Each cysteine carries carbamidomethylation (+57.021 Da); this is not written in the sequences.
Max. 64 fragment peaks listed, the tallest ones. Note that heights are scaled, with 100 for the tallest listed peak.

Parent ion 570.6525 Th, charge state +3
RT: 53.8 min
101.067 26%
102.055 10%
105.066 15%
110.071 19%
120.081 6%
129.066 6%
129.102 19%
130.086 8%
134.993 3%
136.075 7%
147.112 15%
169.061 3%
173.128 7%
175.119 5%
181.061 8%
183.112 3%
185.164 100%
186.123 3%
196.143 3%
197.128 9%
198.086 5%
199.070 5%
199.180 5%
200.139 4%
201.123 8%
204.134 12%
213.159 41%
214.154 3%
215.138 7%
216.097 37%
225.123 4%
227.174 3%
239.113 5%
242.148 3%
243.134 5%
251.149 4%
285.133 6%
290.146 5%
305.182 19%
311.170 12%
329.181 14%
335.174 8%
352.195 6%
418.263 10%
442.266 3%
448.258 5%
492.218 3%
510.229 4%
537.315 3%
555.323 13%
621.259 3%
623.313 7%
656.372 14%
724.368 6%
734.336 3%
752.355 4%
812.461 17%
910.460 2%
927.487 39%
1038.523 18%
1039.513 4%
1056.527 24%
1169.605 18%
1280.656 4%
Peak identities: 147.112 (y1); 204.134 (y2); 305.182 (y3); 418.263 (y4); 555.323 (y5); 656.372 (y6); 812.461 (y8); 927.487 (y9); 1056.527 (y10); 1169.605 (y11); 213.159 (b2); 129.102 (y1-H2O); 130.086 (y1-NH3); 186.123 (y2-H2O); 201.123 (y4-NH3^2+); 537.315 (y5-H2O); 910.460 (y9-NH3); 1038.523 (y10-H2O); 1280.656 (y12-NH3); 185.164 (a2); 197.128 (int(LT-H2O)); 198.086 (int(SQ-H2O)); 199.180 (int(IL-CO)); 214.154 (int(QL-CO)); 215.138 (int(LT)); 216.097 (int(SQ)); 225.123 (int(LE-H2O)); 227.174 (int(IL)); 239.113 (int(TH)); 242.148 (int(QL)); 243.134 (int(LE)); 251.149 (int(HL)); 311.170 (int(LSQ-H2O)); 329.181 (int(LSQ)); 352.195 (int(THL)); 442.266 (int(ILSQ)); 102.055 (imm(E)); 110.071 (imm(H))
Candidate: VILSQLEN[Deamidated]GVTHLTGK, 99%
Precursor error: -0.2 ppm

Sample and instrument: Recorded for this sample: material: cell pellet. For digestion, trypsin was used. Note that the instrument was Q Exactive.